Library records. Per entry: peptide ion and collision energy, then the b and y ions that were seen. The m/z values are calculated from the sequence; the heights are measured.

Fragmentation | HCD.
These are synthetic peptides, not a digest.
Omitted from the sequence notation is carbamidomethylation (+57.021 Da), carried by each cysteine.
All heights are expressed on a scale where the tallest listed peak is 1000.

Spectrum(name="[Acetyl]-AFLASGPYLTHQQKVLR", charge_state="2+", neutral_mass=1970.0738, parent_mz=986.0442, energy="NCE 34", msms=[
    (175.119, 450, "y_1"),
    (261.123, 1000, "b_2"),
    (288.203, 130, "y_2"),
    (374.207, 970, "b_3"),
    (387.271, 100, "y_3"),
    (445.245, 340, "b_4"),
    (505.299, 40, "y_8(2+)"),
    (515.366, 80, "y_4"),
    (532.277, 60, "b_5"),
    (561.841, 70, "y_9(2+)"),
    (589.298, 30, "b_6"),
    (643.425, 100, "y_5"),
    (691.899, 270, "y_11(2+)"),
    (720.410, 270, "y_12(2+)"),
    (763.926, 220, "y_13(2+)"),
    (771.484, 170, "y_6"),
    (799.444, 220, "y_14(2+)"),
    (855.986, 90, "y_15(2+)"),
    (908.542, 280, "y_7"),
    (929.520, 80, "y_16(2+)"),
    (1009.590, 340, "y_8"),
    (1122.674, 130, "y_9"),
    (1200.605, 20, "b_11"),
    (1285.738, 60, "y_10"),
    (1382.790, 270, "y_11"),
    (1439.812, 270, "y_12"),
    (1456.722, 20, "b_13"),
    (1526.844, 290, "y_13"),
    (1597.881, 170, "y_14"),
    (1796.969, 30, "b_16")
])

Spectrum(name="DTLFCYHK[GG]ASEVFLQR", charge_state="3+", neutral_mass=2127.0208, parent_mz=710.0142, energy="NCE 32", msms=[
    (175.119, 150, "y_1"),
    (217.082, 420, "b_2"),
    (303.178, 120, "y_2"),
    (330.166, 110, "b_3"),
    (416.262, 160, "y_3"),
    (477.234, 30, "b_4"),
    (563.330, 470, "y_4"),
    (596.328, 40, "y_9(2+)"),
    (662.398, 250, "y_5"),
    (664.857, 460, "y_10(2+)"),
    (746.389, 300, "y_11(2+)"),
    (791.441, 190, "y_6"),
    (826.404, 530, "y_12(2+)"),
    (878.473, 480, "y_7"),
    (899.938, 1000, "y_13(2+)"),
    (949.510, 630, "y_8"),
    (956.480, 430, "y_14(2+)"),
    (1191.648, 320, "y_9"),
    (1328.707, 80, "y_10")
])

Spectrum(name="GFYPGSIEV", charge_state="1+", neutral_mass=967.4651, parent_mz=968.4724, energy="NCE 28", msms=[
    (360.213, 30, "y_3"),
    (368.160, 60, "b_3"),
    (601.319, 1000, "y_6"),
    (609.267, 50, "b_6"),
    (722.351, 60, "b_7"),
    (764.383, 170, "y_7"),
    (851.393, 50, "b_8")
])

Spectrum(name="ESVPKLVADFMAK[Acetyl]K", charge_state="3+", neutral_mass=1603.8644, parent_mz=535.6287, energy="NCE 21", msms=[
    (147.113, 50, "y_1"),
    (217.082, 40, "b_2"),
    (260.152, 80, "y_4(2+)"),
    (316.150, 20, "b_3"),
    (317.218, 60, "y_2"),
    (333.686, 240, "y_5(2+)"),
    (377.229, 10, "b_7(2+)"),
    (388.255, 490, "y_3"),
    (391.199, 110, "y_6(2+)"),
    (426.718, 120, "y_7(2+)"),
    (470.261, 30, "b_9(2+)"),
    (476.252, 20, "y_8(2+)"),
    (519.296, 580, "y_4"),
    (543.795, 20, "b_10(2+)"),
    (596.842, 80, "y_10(2+)"),
    (645.368, 1000, "y_11(2+)"),
    (654.382, 20, "b_6"),
    (666.364, 270, "y_5"),
    (694.902, 160, "y_12(2+)"),
    (738.418, 60, "y_13(2+)"),
    (753.451, 40, "b_7"),
    (781.391, 280, "y_6"),
    (824.488, 20, "b_8"),
    (852.428, 180, "y_7"),
    (939.515, 80, "b_9"),
    (951.497, 20, "y_8"),
    (1064.581, 10, "y_9"),
    (1086.583, 20, "b_10")
])

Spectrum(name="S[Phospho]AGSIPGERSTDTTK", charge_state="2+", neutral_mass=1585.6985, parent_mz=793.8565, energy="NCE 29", msms=[
    (147.113, 100, "y_1"),
    (239.043, 30, "b_2"),
    (248.160, 90, "y_2"),
    (296.064, 30, "b_3"),
    (349.208, 180, "y_3"),
    (383.096, 90, "b_4"),
    (464.235, 20, "y_4"),
    (546.270, 530, "y_10(2+)"),
    (602.812, 130, "y_11(2+)"),
    (646.328, 90, "y_12(2+)"),
    (652.315, 20, "y_6"),
    (674.839, 150, "y_13(2+)"),
    (710.357, 210, "y_14(2+)"),
    (808.416, 40, "y_7"),
    (994.480, 60, "y_9"),
    (1091.533, 1000, "y_10"),
    (1204.617, 30, "y_11"),
    (1291.649, 20, "y_12")
])

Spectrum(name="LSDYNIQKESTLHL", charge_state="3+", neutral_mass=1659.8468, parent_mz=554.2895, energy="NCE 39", msms=[
    (132.102, 80, "y_1"),
    (201.123, 170, "b_2"),
    (242.150, 60, "y_4(2+)"),
    (269.161, 1000, "y_2"),
    (316.150, 50, "b_3"),
    (382.245, 100, "y_3"),
    (483.293, 50, "y_4"),
    (534.806, 20, "y_9(2+)"),
    (570.325, 140, "y_5"),
    (591.828, 20, "y_10(2+)"),
    (593.257, 110, "b_5"),
    (673.359, 20, "y_11(2+)"),
    (699.367, 130, "y_6"),
    (730.873, 10, "y_12(2+)"),
    (765.383, 10, "b_13(2+)"),
    (774.389, 20, "y_13(2+)"),
    (827.462, 160, "y_7"),
    (955.521, 100, "y_8"),
    (1068.605, 50, "y_9"),
    (1182.648, 20, "y_10")
])

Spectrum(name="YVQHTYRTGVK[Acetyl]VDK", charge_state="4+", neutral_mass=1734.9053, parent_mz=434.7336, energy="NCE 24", msms=[
    (147.113, 60, "y_1"),
    (262.140, 40, "y_2"),
    (263.139, 80, "b_2"),
    (264.632, 30, "b_4(2+)"),
    (266.160, 20, "y_4(2+)"),
    (361.208, 60, "y_3"),
    (403.559, 20, "y_10(3+)"),
    (449.246, 130, "y_11(3+)"),
    (459.242, 20, "b_11(3+)"),
    (472.780, 20, "y_8(2+)"),
    (491.932, 280, "y_12(3+)"),
    (492.265, 210, "b_12(3+)"),
    (524.955, 1000, "y_13(3+)"),
    (531.314, 40, "y_4"),
    (553.773, 30, "b_9(2+)"),
    (554.311, 90, "y_9(2+)"),
    (603.307, 60, "b_10(2+)"),
    (604.835, 230, "y_10(2+)"),
    (673.365, 290, "y_11(2+)"),
    (688.359, 70, "b_11(2+)"),
    (737.394, 20, "y_12(2+)"),
    (737.894, 30, "b_12(2+)")
])

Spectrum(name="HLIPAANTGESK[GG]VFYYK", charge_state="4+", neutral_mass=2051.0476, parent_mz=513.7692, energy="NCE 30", msms=[
    (147.113, 330, "y_1"),
    (231.147, 90, "b_4(2+)"),
    (251.150, 350, "b_2"),
    (266.666, 40, "b_5(2+)"),
    (310.176, 690, "y_2"),
    (359.206, 150, "b_7(2+)"),
    (364.234, 1000, "b_3"),
    (473.239, 300, "y_3"),
    (524.777, 100, "y_7(2+)"),
    (532.324, 560, "b_5"),
    (589.298, 50, "y_8(2+)"),
    (617.809, 110, "y_9(2+)"),
    (620.308, 540, "y_4"),
    (668.333, 210, "y_10(2+)"),
    (717.404, 660, "b_7"),
    (719.376, 250, "y_5"),
    (725.354, 80, "y_11(2+)"),
    (760.873, 60, "y_12(2+)"),
    (961.514, 60, "y_6"),
    (1048.546, 160, "y_7")
])

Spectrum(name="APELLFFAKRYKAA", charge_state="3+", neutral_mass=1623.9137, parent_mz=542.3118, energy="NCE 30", msms=[
    (161.092, 51, "y_2"),
    (169.097, 180, "b_2"),
    (298.140, 128, "b_3"),
    (404.245, 26, "y_7(2+)"),
    (411.224, 51, "b_4"),
    (477.780, 103, "y_8(2+)"),
    (524.308, 51, "b_5"),
    (551.314, 333, "y_9(2+)"),
    (607.856, 410, "y_10(2+)"),
    (608.352, 333, "y_5"),
    (664.398, 641, "y_11(2+)"),
    (728.919, 1000, "y_12(2+)"),
    (732.922, 51, "b_12(2+)"),
    (736.446, 51, "y_6"),
    (777.446, 359, "y_13(2+)"),
    (807.484, 77, "y_7"),
    (954.552, 77, "y_8"),
    (1101.620, 51, "y_9")
])

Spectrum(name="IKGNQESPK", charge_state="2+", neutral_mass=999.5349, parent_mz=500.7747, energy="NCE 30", msms=[
    (147.113, 30, "y_1"),
    (242.186, 90, "b_2"),
    (244.166, 150, "y_2"),
    (331.198, 80, "y_3"),
    (444.233, 790, "y_8(2+)"),
    (460.240, 30, "y_4"),
    (588.299, 20, "y_5"),
    (670.352, 20, "b_6"),
    (702.342, 40, "y_6"),
    (757.384, 50, "b_7"),
    (759.363, 1000, "y_7"),
    (887.458, 120, "y_8")
])

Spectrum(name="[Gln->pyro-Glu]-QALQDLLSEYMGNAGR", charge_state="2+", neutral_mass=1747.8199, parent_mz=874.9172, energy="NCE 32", msms=[
    (175.119, 40, "y_1"),
    (232.140, 70, "y_2"),
    (296.160, 120, "b_3"),
    (303.178, 60, "y_3"),
    (417.220, 50, "y_4"),
    (424.219, 160, "b_4"),
    (474.242, 230, "y_5"),
    (539.246, 1000, "b_5"),
    (605.282, 170, "y_6"),
    (652.330, 250, "b_6"),
    (765.414, 70, "b_7"),
    (768.346, 330, "y_7"),
    (897.388, 190, "y_8"),
    (984.420, 810, "y_9"),
    (1097.504, 440, "y_10"),
    (1210.589, 110, "y_11"),
    (1325.615, 120, "y_12")
])

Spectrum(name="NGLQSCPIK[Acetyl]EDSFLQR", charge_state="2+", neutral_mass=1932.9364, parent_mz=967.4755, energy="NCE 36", msms=[
    (172.072, 310, "b_2"),
    (175.119, 170, "y_1"),
    (285.156, 430, "b_3"),
    (303.178, 50, "y_2"),
    (416.262, 50, "y_3"),
    (563.330, 50, "y_4"),
    (650.362, 590, "y_5"),
    (765.389, 200, "y_6"),
    (894.432, 290, "y_7"),
    (1064.537, 430, "y_8"),
    (1177.621, 50, "y_9"),
    (1274.674, 1000, "y_10"),
    (1434.705, 120, "y_11"),
    (1521.737, 290, "y_12"),
    (1649.795, 60, "y_13")
])

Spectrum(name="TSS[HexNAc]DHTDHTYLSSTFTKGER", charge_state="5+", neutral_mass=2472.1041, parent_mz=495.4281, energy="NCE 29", msms=[
    (175.119, 320, "y_1"),
    (189.087, 520, "b_2"),
    (245.143, 120, "y_4(2+)"),
    (295.666, 270, "y_5(2+)"),
    (361.183, 990, "y_3"),
    (369.201, 260, "y_6(2+)"),
    (419.725, 210, "y_7(2+)"),
    (463.241, 310, "y_8(2+)"),
    (474.183, 50, "b_7(2+)"),
    (479.198, 130, "b_3"),
    (489.278, 660, "y_4"),
    (506.757, 1000, "y_9(2+)"),
    (509.591, 90, "y_13(3+)"),
    (563.299, 870, "y_10(2+)"),
    (581.616, 130, "y_15(3+)"),
    (590.326, 880, "y_5"),
    (627.303, 310, "y_16(3+)"),
    (644.830, 460, "y_11(2+)"),
    (665.645, 140, "y_17(3+)"),
    (723.991, 800, "b_18(3+)"),
    (737.394, 420, "y_6"),
    (763.884, 100, "y_13(2+)"),
    (838.442, 290, "y_7"),
    (871.921, 130, "y_15(2+)"),
    (925.474, 350, "y_8"),
    (1012.506, 820, "y_9"),
    (1125.590, 230, "y_10"),
    (1288.653, 40, "y_11")
])

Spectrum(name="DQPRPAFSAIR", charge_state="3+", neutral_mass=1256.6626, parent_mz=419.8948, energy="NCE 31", msms=[
    (175.119, 120, "y_1"),
    (244.093, 80, "b_2"),
    (288.203, 30, "y_2"),
    (359.240, 40, "y_3"),
    (381.219, 20, "y_7(2+)"),
    (446.272, 130, "y_4"),
    (459.269, 30, "y_8(2+)"),
    (507.796, 1000, "y_9(2+)"),
    (593.341, 40, "y_5"),
    (664.378, 20, "y_6"),
    (665.337, 20, "b_6"),
    (761.430, 240, "y_7")
])